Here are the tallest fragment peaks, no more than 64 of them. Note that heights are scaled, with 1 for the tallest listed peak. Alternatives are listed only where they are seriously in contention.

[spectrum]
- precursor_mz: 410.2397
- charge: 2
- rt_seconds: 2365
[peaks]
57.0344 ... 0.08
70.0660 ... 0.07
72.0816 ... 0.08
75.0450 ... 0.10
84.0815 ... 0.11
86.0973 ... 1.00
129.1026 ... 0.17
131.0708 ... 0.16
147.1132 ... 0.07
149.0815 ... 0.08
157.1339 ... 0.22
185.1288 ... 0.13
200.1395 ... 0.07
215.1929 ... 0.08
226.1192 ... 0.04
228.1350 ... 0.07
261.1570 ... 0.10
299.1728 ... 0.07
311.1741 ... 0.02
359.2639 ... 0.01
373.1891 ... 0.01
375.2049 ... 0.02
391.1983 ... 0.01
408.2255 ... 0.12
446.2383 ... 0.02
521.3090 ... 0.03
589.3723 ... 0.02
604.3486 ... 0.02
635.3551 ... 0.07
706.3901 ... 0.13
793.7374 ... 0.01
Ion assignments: {"imm(K-NH3)": 84.0815, "imm(L/I)": 86.0973, "y1-H2O": 129.1026, "y1": 147.1132, "a2": 157.1339, "b2": 185.1288, "int NI-CO": 200.1395, "int NI": 228.1350, "y2": 261.1570, "b3": 299.1728, "int NIF": 375.2049, "y3-NH3": 391.1983, "y3": 408.2255, "int ANIF": 446.2383, "y4": 521.3090, "y5": 635.3551, "y6": 706.3901}
Ranked matches:
#1 IANIFNK (prob. 0.99)
Mods: none; Theoretical neutral mass: 818.4650 Da; Precursor error: -0.2 ppm; Explained intensity: 75%; Backbone bonds with an ion: 6 of 6; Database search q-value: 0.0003; Source protein: Protein GCN20 (PF3D7_1121700, Q8IIE9); Location: 60-66; Observed mass: 818.465 Da; Residues the ladder does not order: none

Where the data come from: The sample analysed here came from Plasmodium falciparum 3D7. The sample: strain: 3D7. Enzyme: trypsin. Measured on Q Exactive HF-X (HCD).